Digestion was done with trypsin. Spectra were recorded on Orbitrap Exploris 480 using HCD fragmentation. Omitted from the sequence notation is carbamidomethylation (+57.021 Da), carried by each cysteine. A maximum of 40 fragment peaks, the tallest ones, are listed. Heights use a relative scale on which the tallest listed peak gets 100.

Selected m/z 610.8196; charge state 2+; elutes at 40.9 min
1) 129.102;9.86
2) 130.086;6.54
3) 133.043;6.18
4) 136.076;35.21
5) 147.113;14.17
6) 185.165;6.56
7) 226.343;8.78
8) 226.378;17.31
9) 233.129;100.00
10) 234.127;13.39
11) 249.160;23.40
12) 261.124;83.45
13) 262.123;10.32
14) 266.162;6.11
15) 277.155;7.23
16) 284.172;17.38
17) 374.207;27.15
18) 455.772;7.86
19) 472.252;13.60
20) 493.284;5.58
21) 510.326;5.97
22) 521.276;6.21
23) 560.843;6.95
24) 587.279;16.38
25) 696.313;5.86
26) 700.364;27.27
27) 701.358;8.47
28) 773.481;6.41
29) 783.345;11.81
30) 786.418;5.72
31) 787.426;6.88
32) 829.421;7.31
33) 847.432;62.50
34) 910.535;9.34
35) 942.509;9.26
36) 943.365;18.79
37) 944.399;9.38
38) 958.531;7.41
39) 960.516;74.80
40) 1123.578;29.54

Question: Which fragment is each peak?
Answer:
- 147.11: y1 +K
- 284.17: y2 +H
- 472.25: y4 +ST
- 587.28: y5 +D
- 700.36: y6 +L
- 847.43: y7 +F
- 960.52: y8 +L
- 1123.58: y9 +Y
- 261.12: b2 +PY
- 374.21: b3 +L
- 521.28: b4 +F
- 129.10: y1-H2O
- 130.09: y1-NH3
- 266.16: y2-H2O
- 829.42: y7-H2O
- 942.51: y8-H2O
- 233.13: a2
- 493.28: a4
- 249.16: internal YL-CO
- 277.16: internal YL
- 136.08: imm. Y

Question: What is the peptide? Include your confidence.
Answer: PYLFLDSTHK
ID confidence: 0.99

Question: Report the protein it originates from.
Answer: Unconventional myosin-Ib (MYO1B, O43795), residues 903 to 912.

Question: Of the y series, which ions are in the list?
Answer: y1, y2, y4, y5, y6, y7, y8 and y9.

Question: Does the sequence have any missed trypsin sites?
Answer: None present.